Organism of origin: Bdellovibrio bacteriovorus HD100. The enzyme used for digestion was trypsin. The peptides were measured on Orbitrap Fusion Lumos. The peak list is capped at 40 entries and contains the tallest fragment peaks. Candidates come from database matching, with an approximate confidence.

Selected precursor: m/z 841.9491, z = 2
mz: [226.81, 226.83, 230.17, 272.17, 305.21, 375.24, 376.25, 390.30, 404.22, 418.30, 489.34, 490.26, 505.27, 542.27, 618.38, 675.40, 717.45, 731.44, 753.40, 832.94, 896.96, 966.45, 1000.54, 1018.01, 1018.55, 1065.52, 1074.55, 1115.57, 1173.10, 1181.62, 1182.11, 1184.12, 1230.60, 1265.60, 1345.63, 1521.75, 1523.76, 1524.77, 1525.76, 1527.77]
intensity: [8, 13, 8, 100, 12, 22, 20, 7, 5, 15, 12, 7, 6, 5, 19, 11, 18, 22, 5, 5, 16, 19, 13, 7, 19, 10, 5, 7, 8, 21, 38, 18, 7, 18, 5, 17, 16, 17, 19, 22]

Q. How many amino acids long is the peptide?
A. The peptide is 12 residues long.

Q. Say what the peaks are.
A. 375.24 is y3 +LSR; 490.26 is y4 +D; 966.45 is y8; 1065.52 is y9 +V; 1265.60 is y11 +AE; 418.30 is b1 +[TMTpro]-I; 489.34 is b2 +A; 618.38 is b3 +E; 717.45 is b4 +V; 390.30 is a1; 832.94 is precursor-H2O^2; 305.21 is tag ion

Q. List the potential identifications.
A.
1. [TMTpro]-IAEVPYSEDLSR	secure, 99%

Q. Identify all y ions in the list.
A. y3, y4, y8, y9 and y11.

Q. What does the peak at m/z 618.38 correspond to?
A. m/z 618.38, ion b3, the first 3 residues (IAE), charge 1+.